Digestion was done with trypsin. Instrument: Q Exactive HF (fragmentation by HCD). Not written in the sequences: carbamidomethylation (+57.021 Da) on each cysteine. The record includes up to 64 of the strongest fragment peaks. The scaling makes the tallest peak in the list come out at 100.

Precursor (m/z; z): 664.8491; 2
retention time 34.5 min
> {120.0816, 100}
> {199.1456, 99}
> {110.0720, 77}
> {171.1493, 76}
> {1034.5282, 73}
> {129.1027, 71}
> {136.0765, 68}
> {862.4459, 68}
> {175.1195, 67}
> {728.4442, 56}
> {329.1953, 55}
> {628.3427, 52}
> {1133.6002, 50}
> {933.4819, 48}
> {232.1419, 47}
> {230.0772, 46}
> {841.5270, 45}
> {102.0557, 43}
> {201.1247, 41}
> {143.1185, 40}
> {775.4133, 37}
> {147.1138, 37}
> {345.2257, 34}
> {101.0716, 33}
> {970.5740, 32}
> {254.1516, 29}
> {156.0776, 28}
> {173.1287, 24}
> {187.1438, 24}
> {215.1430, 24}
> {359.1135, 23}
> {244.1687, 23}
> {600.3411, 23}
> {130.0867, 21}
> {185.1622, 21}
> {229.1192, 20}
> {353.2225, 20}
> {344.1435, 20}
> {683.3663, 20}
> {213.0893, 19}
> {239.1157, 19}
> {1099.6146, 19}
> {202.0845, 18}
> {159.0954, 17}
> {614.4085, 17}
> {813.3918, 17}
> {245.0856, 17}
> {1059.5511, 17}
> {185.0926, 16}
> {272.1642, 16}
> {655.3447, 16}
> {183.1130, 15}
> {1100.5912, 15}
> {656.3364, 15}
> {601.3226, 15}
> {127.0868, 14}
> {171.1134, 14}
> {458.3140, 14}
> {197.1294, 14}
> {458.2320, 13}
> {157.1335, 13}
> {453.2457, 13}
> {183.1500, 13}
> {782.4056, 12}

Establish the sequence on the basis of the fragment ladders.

The precursor at m/z 664.8491, charge 2+, has a neutral mass of 1327.684 Da.

Series: y; read from: C-terminus; start: water plus a proton (19.018):
y1 175.1195: +156.1017 = R
y2 232.1419: +57.0224 = G
y3 345.2257: +113.0838 = L/I
y4 458.3140: +113.0883 = L/I
y(n) 614.4085: +156.0945 = a gap consistent with R, or G + V
y(n) 728.4442: +114.0357 = N
y(n) 841.5270: +113.0828 = L/I
y(n) 970.5740: +129.0470 = E
y(n) 1099.6146: +129.0406 = E
Gap from the last y ion to MH+: 229.08 = a gap consistent with D + N

What the steps support is <229.08>EELN<156.0945>LLGR; they leave the rest open. Read L as L or I.

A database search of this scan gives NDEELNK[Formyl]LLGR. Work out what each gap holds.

ND weighs 229.070, for the gap of 229.08.
K[Formyl] weighs 156.090, for the gap of 156.0945.
The peptide's calculated mass is 1327.673 Da.

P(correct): 0.90
Assignments: 102.0557 = E immonium, 175.1195 = y1, 202.0845 = a2, 230.0772 = b2, 232.1419 = y2, 345.2257 = y3, 458.3140 = y4, 614.4085 = y5, 656.3364 = parent-NH3^2, 728.4442 = y6, 841.5270 = y7, 970.5740 = y8, 1099.6146 = y9